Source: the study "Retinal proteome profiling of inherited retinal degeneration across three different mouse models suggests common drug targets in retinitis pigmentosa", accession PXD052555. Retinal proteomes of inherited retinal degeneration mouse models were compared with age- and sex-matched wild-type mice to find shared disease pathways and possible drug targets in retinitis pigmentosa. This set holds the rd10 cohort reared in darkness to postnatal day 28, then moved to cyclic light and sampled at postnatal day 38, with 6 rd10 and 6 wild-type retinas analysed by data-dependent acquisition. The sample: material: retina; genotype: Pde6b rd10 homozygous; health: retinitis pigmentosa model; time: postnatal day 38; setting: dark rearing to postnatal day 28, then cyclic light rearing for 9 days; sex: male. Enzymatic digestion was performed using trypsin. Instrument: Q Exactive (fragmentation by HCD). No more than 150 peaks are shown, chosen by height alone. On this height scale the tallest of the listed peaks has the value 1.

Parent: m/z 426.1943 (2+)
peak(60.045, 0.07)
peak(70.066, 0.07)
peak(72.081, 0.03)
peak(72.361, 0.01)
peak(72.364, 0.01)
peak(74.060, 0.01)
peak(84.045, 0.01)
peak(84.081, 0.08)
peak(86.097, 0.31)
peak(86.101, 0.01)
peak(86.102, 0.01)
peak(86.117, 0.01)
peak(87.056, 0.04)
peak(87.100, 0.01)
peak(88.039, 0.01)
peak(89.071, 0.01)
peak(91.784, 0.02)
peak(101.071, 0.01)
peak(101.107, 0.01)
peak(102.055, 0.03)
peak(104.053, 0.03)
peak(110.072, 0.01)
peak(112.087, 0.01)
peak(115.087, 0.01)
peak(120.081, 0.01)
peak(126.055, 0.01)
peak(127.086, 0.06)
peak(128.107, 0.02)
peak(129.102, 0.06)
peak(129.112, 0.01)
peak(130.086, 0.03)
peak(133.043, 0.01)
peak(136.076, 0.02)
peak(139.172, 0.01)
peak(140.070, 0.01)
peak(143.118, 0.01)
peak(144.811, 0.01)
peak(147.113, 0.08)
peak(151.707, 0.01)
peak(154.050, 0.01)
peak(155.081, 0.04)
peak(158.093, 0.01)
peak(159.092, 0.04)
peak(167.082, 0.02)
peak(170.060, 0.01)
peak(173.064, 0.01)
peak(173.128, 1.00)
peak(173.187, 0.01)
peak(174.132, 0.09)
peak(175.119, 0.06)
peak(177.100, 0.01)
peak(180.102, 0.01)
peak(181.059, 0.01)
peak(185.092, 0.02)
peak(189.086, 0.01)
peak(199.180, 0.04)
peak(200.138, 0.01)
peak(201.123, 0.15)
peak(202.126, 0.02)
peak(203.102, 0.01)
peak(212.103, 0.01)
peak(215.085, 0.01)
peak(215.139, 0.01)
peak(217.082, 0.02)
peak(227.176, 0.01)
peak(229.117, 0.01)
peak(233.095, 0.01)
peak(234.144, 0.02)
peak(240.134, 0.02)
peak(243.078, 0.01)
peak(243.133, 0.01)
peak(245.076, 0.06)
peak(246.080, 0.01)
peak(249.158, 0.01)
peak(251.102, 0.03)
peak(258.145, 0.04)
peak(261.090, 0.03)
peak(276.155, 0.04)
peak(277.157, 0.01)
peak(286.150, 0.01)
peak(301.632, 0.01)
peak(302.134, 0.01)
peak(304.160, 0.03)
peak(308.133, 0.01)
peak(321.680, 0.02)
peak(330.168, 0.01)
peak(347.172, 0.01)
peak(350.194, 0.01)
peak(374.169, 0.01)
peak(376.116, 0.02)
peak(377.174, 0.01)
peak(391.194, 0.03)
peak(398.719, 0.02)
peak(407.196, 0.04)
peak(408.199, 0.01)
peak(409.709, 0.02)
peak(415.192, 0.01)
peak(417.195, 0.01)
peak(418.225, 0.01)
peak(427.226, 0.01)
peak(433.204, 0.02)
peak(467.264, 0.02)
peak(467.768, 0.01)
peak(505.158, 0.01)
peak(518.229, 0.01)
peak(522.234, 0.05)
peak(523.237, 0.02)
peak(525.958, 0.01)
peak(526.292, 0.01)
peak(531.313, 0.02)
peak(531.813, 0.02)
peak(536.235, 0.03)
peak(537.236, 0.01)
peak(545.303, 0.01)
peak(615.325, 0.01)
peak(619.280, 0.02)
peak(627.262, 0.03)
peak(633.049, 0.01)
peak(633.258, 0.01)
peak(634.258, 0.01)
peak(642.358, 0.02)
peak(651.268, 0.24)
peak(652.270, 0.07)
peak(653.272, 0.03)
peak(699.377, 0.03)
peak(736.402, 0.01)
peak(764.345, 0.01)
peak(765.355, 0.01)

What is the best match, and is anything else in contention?
SLDEMEK
ID confidence: firm
Runners-up: none close

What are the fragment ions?
60.045 [a1], 84.045 [imm E-18], 84.081 [imm K-17], 86.097 [imm L/I], 88.039 [imm D], 101.107 [imm K], 102.055 [imm E], 104.053 [imm M], 129.102 [y1-18], 130.086 [y1-17], 147.113 [y1], 173.128 [a2], 174.132 [a2 iso1], 201.123 [b2], 202.126 [b2 iso1], 217.082 [int. DE-28], 229.117 [int. LD], 233.095 [int. EM-28], 243.078 [int. EM-18], 245.076 [int. DE], 246.080 [int. DE iso1], 258.145 [y2-18], 261.090 [int. EM], 276.155 [y2], 277.157 [y2 iso1], 374.169 [y6-17^2], 376.116 [int. DEM], 407.196 [y3], 408.199 [y3 iso1], 505.158 [int. DEME], 518.229 [y4-18], 536.235 [y4], 537.236 [y4 iso1], 633.258 [y5-18], 634.258 [y5-18 iso1], 651.268 [y5], 652.270 [y5 iso1], 653.272 [y5 iso2], 764.345 [y6], 765.355 [y6 iso1]

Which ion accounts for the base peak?
The peak at m/z 173.128 comes from a2, that is, the first 2 residues (SL), charge 1+, minus CO.

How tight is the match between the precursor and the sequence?
-0.2 ppm, based on a calculated m/z of 426.1944.

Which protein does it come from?
Splicing factor, proline- and glutamine-rich (Sfpq, Q8VIJ6), residues 488 to 494.

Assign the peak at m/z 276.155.
The ion observed at m/z 276.155 is y2. It represents the last 2 residues (EK), charge 1+.